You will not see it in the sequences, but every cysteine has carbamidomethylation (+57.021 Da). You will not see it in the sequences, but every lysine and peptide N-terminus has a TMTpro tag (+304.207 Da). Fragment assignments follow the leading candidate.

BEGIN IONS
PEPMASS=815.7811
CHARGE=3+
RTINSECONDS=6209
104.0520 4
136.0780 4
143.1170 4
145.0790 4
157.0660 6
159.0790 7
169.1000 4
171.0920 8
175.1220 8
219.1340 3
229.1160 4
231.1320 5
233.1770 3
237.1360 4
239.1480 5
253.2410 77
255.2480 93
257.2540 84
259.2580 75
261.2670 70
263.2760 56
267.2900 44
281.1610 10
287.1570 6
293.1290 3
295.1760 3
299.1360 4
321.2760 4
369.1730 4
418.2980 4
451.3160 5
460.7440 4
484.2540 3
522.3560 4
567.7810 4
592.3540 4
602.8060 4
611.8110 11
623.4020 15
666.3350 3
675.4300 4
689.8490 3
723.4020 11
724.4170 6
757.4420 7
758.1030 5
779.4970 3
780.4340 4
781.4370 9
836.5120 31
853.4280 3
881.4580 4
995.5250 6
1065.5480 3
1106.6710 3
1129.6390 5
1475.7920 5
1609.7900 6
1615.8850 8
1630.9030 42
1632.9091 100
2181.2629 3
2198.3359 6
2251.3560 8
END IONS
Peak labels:
451.3160  y1 +K
522.3560  y2 +A
623.4020  y3 +T
779.4970  y5 +GV
836.5120  y6 +G
1106.6710  y9 +GNV
418.2980  b1 +L
592.3540  b3 +SS
723.4020  b4 +M
780.4340  b5 +G
881.4580  b6 +T
995.5250  b8 +GG
1609.7900  b15
104.0520  imm M
Proposed peptide: LSSMGTGGSSAVGNVGGVTAK
Probability correct: 0.90
Mods: only the fixed ones; Matched intensity: 11%; Bond coverage: 12 of 20; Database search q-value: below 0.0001

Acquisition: Source organism: Cricetulus griseus. Cleavage enzyme: trypsin. Instrument: timsTOF Pro.